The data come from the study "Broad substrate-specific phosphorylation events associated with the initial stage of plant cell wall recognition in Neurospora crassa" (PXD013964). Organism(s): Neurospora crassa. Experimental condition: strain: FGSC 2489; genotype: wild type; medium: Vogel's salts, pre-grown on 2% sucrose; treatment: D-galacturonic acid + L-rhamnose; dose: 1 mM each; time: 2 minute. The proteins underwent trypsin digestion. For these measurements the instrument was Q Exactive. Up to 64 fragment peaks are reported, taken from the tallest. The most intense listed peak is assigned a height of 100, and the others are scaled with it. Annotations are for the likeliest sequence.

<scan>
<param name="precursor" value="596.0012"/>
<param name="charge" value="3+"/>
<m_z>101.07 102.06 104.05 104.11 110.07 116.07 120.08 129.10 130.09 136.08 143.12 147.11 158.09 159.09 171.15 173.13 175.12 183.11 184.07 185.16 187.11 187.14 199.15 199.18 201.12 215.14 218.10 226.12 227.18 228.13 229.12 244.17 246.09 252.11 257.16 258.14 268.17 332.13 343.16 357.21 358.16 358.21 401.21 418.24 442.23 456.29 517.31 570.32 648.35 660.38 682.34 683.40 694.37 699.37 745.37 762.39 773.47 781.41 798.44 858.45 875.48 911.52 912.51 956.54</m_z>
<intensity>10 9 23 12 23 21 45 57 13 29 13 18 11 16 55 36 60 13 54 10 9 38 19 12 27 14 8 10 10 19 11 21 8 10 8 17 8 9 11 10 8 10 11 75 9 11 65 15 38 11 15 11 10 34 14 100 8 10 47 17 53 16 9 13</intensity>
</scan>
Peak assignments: 175.12 [y1 +R], 418.24 [y4 +GSV], 517.31 [y5 +V], 648.35 [y6 +M], 762.39 [y7 +N], 875.48 [y8 +I], 229.12 [b2 +DL], 357.21 [b3 +K], 456.29 [b4 +V], 699.37 [b6 +EN], 798.44 [b7 +V], 911.52 [b8 +L], 158.09 [y1-NH3], 257.16 [y2-NH3], 401.21 [y4-NH3], 745.37 [y7-NH3], 858.45 [y8-NH3], 682.34 [b6-NH3], 781.41 [b7-NH3], 201.12 [a2], 187.11 [int(SV)], 199.18 [int(LI-CO)], 218.10 [int(NM-CO)], 227.18 [int(LI)], 228.13 [int(IN)], 246.09 [int(NM)], 343.16 [int(VEN)], 442.23 [int(VENV)], 102.06 [E immonium], 104.05 [M immonium]
Ranking:
* DLKVENVLINMVGSVR 0.99
Mods: none; Molecular formula: C77H136N22O24S; Theoretical neutral mass: 1784.9819 Da; Precursor mass error: -0.0 ppm; Intensity explained: 53%; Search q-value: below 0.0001; Organism: Neurospora crassa; Observed mass: 1784.982 Da; Order taken from the database: D1-L2, E5-N6, G13-V15